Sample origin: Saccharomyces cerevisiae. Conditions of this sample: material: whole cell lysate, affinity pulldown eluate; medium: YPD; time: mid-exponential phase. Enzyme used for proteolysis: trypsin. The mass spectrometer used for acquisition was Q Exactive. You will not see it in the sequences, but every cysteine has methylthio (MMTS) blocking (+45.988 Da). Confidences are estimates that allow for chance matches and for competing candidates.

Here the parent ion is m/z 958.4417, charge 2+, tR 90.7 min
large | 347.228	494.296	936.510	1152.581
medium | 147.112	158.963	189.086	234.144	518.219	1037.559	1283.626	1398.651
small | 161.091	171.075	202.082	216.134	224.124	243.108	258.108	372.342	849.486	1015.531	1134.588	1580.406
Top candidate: STSNQDMDTSGNAIFLSK (confidence 99%)
Modified residues: none
Mass error: +3.1 ppm
Bond coverage: 11 of 17
Protein match: Arrestin-related trafficking adapter 5 (ART5, P53244)
Identified fragments:
y1: 147.112
a2: 161.091
b2-H2O: 171.075
b2: 189.086
int SN: 202.082
y2-H2O: 216.134
y2: 234.144
int NQ: 243.108
b3-H2O: 258.108
y3: 347.228
y4: 494.296
b5: 518.219
y8: 849.486
y9: 936.510
y10: 1037.559
y11: 1152.581
y12: 1283.626
y13: 1398.651